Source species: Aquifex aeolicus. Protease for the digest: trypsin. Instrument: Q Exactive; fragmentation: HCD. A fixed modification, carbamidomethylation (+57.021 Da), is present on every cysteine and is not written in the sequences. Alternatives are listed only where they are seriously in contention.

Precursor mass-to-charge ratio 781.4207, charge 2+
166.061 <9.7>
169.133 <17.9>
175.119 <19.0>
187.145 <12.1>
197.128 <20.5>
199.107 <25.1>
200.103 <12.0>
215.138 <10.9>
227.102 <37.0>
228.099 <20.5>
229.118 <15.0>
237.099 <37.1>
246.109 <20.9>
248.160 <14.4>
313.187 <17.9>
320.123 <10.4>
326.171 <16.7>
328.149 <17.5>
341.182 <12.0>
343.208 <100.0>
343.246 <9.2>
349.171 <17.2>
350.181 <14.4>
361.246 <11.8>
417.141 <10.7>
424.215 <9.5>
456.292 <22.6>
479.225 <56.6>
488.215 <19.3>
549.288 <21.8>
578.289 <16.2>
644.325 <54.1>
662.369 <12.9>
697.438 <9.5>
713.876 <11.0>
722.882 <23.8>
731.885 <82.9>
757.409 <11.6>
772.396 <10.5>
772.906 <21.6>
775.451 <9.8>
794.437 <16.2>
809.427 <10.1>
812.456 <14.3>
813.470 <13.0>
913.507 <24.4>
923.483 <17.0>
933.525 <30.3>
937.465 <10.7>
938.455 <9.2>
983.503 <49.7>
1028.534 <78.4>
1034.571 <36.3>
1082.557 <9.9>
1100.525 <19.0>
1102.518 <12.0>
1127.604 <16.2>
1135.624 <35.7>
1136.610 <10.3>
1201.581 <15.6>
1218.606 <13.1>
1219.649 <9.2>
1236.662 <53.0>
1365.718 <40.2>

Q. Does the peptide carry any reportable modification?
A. No, there is none to report.

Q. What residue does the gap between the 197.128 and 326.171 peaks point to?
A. The spacing of 129.043 matches glutamate (E), whose residue mass is 129.043.

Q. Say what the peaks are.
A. 349.17 (y3 +SDK), 549.29 (y5 +SL), 662.37 (y6 +L), 775.45 (y7 +I), 933.53 (y9 +GT), 1034.57 (y10 +T), 1135.62 (y11 +T), 1236.66 (y12 +T), 1365.72 (y13 +E), 731.89 (y14 2+ +P), 197.13 (b2 +VP), 326.17 (b3 +E), 1219.65 (y12-NH3), 722.88 (y14-H2O 2+), 169.13 (a2), 772.91 (parent-NH3 2+), 328.15 (int(PET))

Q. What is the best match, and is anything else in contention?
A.
* VPETTTGTILSLSDK - 99%
Likely co-fragmented peptide: FGDNVDTDQIIPAR/2 at m/z 780.88, with 175.12 (y1), 320.12 (b3), 343.21 (y3), 456.29 (y4), 697.44 (y6), 812.46 (y7), 913.51 (y8), 1028.53 (y9), 1127.60 (y10)